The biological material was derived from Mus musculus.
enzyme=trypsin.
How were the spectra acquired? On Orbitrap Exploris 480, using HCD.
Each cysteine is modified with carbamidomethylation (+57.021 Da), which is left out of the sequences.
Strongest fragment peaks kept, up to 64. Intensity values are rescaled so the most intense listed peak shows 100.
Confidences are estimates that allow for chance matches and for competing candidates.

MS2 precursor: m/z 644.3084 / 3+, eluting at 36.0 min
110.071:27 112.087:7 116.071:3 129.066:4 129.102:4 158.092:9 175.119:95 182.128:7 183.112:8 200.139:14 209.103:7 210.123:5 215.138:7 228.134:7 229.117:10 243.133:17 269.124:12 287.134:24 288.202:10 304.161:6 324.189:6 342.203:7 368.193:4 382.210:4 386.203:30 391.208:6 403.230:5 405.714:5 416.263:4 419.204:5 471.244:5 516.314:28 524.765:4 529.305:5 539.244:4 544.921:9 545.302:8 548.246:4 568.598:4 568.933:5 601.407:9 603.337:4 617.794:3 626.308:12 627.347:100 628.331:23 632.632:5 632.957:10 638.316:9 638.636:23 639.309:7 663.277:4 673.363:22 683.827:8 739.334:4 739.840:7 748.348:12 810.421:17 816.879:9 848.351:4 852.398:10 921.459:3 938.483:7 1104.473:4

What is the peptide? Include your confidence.
#1 QVAHEDGQQQHQEQLR (confident)

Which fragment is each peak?
m/z 110.071: imm. H
m/z 112.087: imm. R-NH3
m/z 158.092: y1-NH3
m/z 175.119: y1
m/z 200.139: a2
m/z 209.103: internal AH
m/z 210.123: b2-H2O
m/z 228.134: b2
m/z 288.202: y2
m/z 405.714: y6++
m/z 416.263: y3
m/z 419.204: b4-NH3
m/z 524.765: y8-H2O++
m/z 544.921: y13+++
m/z 545.302: y4
m/z 548.246: b5-NH3
m/z 568.598: y14+++
m/z 568.933: y14+++ 13C
m/z 617.794: y10-NH3++
m/z 626.308: y10++
m/z 638.636: precursor-NH3+++
m/z 663.277: b6-NH3
m/z 673.363: y5
m/z 683.827: y11++
m/z 739.334: y12-H2O++
m/z 739.840: y12-NH3++
m/z 748.348: y12++
m/z 810.421: y6
m/z 816.879: y13++
m/z 848.351: b8-NH3
m/z 852.398: y14++
m/z 921.459: y7-NH3
m/z 938.483: y7
m/z 1104.473: b10-NH3